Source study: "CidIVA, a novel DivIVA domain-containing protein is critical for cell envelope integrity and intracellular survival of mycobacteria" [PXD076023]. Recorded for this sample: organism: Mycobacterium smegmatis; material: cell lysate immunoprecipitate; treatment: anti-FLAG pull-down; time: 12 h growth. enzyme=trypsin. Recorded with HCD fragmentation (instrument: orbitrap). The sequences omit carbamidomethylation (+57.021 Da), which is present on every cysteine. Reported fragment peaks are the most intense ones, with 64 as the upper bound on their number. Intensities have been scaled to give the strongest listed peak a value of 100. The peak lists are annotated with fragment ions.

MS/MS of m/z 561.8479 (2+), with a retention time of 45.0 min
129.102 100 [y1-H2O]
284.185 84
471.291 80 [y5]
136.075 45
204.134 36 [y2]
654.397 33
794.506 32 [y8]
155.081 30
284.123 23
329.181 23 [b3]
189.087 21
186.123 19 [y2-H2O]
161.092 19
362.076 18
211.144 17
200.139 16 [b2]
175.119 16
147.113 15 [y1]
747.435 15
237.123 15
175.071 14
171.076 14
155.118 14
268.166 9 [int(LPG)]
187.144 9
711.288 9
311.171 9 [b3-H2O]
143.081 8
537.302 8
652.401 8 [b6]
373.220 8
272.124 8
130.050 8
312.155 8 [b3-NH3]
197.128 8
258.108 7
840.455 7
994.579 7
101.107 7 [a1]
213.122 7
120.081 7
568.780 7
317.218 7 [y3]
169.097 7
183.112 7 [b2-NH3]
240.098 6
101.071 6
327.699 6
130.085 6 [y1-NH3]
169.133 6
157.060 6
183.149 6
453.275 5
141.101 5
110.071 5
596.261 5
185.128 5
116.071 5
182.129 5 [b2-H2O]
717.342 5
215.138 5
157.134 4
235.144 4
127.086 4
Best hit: KAQ[Deamidated]PLLPGIGK 99%
Modified residues: deamidation on Q3; Calculated mass: 1121.6808 Da; Cleavages seen: 6 of 10; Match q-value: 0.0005; Neutral mass: 1121.681 Da